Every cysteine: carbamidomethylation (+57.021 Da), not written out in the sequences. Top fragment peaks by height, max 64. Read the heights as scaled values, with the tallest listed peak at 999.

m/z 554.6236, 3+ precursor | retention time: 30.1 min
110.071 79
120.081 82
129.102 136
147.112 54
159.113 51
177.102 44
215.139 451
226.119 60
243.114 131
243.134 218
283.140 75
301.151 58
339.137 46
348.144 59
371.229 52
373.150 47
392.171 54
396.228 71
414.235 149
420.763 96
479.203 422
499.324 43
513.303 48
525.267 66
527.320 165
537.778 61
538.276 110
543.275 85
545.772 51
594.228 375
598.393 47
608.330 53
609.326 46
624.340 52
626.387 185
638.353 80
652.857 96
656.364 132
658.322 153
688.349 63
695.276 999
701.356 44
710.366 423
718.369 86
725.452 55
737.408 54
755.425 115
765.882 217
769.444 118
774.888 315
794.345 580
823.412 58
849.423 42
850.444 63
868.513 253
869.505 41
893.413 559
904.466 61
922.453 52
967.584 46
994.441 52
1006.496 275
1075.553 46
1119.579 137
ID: IEN(deam)GKLIVVTDSCGR (0.99)
Chemical formula: C69H120N20O25S | Calculated mass: 1660.8454 Da | Intensity explained: 70% | Bond coverage: 12 of 14 | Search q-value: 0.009 | Order not fixed by the main ion series: C13-R15
Fragment assignments: 695.276 (y6); 794.345 (y7); 893.413 (y8); 215.139 (a2); 710.366 (y13^2); 479.203 (y4); 594.228 (y5); 774.888 (y14^2); 1006.496 (y9); 868.513 (b8); 243.134 (b2); 765.882 (y14-H2O^2); 414.235 (internal N(deam)GKL); 1119.579 (y10); 656.364 (b6); 769.444 (b7); 652.857 (y12^2); 543.275 (b5); 638.353 (b6-H2O); 525.267 (b5-H2O); 348.144 (y6^2); 301.151 (internal N(deam)GK); 392.171 (y3); 624.340 (y11^2); 339.137 (y6-H2O^2); 967.584 (b9); 701.356 (y13-H2O^2); 869.505 (b8 13C)

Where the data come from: Experimental condition: run type: standard; material: synthetic tryptic peptide pool. Fragmentation by HCD; spectra measured on Orbitrap Fusion ETD. The peptides are synthetic standards.